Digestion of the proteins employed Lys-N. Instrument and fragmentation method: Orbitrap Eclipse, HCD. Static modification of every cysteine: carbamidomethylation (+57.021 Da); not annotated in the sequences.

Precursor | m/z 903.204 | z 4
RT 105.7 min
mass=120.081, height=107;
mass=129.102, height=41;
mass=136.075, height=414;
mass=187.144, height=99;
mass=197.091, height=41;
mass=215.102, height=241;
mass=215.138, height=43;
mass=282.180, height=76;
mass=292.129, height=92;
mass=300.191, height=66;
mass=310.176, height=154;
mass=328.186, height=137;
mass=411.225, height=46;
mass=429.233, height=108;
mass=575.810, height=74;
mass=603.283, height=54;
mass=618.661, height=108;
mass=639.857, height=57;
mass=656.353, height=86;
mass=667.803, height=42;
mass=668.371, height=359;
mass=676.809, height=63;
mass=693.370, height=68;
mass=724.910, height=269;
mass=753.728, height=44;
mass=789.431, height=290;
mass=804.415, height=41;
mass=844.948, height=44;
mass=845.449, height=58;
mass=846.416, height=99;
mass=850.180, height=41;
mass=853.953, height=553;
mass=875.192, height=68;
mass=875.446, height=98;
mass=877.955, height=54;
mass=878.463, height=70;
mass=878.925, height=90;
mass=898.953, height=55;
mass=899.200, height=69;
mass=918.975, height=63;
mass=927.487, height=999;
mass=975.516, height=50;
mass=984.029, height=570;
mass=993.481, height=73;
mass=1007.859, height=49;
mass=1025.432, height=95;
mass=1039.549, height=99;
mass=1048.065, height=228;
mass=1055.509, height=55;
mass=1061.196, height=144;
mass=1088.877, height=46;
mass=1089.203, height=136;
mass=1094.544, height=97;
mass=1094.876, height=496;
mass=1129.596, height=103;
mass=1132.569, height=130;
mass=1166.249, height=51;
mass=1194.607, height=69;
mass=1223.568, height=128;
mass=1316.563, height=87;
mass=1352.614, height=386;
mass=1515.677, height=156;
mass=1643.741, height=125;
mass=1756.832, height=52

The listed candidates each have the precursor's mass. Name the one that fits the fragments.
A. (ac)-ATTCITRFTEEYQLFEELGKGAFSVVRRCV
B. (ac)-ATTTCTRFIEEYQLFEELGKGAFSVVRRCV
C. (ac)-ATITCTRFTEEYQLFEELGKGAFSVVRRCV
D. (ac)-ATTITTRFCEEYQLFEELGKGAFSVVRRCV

(ac)-ATITCTRFTEEYQLFEELGKGAFSVVRRCV, labeled C. Counting the matched b and y ions gives 26 for A, 23 for B, 30 for C and 25 for D.

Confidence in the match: 99%
What each peak is: 927.487 -> y16++, 984.029 -> y17++, 853.953 -> y15++, 1094.876 -> y27+++, 136.075 -> Imm-Y, 1352.614 -> b11, 668.371 -> y12++, 789.431 -> y14++, 724.910 -> y13++, 215.102 -> b2, 1048.065 -> y18++, 1515.677 -> b12, 310.176 -> b3-H2O, 1061.196 -> y26+++, 328.186 -> b3, 1132.569 -> y28+++, 1223.568 -> b10, 1643.741 -> b13, 429.233 -> b4, 618.661 -> y16+++, 120.081 -> Imm-F, 1129.596 -> y19++, 846.416 -> b7, 187.144 -> internal TI-CO, 1039.549 -> y18-NH3++, 1094.544 -> b9, 292.129 -> internal YQ, 878.925 -> b14++, 656.353 -> y17+++, 575.810 -> y10++, 993.481 -> b8, 899.200 -> parent-NH3++++ isotope, 300.191 -> a3, 676.809 -> b11++, 918.975 -> y16-NH3++, 845.449 -> y15-NH3++, 639.857 -> y11++, 898.953 -> parent-NH3++++, 603.283 -> b10-H2O++, 1756.832 -> b14, 1166.249 -> y29+++, 975.516 -> y17-NH3++, 1007.859 -> y25+++, 411.225 -> b4-H2O, 844.948 -> y15-H2O++, 215.138 -> internal TI, 667.803 -> b11-H2O++, 197.091 -> b2-H2O